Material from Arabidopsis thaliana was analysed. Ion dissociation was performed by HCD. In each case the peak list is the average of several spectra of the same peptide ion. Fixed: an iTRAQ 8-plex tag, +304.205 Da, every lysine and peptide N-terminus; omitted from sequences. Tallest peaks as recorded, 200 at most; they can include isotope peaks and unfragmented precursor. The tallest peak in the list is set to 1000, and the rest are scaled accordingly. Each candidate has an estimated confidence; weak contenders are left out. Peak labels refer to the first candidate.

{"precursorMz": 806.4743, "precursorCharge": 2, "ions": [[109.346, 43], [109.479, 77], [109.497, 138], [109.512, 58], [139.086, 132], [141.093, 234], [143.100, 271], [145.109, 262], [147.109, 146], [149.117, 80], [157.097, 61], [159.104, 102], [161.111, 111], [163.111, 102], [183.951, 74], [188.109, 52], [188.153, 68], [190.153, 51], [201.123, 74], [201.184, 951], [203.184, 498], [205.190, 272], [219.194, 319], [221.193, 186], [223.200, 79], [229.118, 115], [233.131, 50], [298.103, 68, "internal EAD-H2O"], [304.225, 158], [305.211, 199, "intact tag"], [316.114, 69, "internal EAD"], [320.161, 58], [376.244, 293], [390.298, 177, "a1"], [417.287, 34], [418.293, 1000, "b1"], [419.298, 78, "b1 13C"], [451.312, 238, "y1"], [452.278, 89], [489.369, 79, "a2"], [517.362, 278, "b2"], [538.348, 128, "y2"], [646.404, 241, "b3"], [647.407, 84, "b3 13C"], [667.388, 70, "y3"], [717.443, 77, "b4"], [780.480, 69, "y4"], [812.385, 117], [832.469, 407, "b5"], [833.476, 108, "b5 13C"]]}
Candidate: LVEADIESK (confidence 0.99)
Elemental formula: C57[13C]14H122N16[15N]2O23
Calculated monoisotopic mass: 1610.9341 Da
Share of listed intensity explained: 39%
Source protein: Polyprotein of EF-Ts, chloroplastic (PETs, Q9SZD6)
Location: 190-198
Protein's organism: Arabidopsis thaliana
Stretches of unproven order: none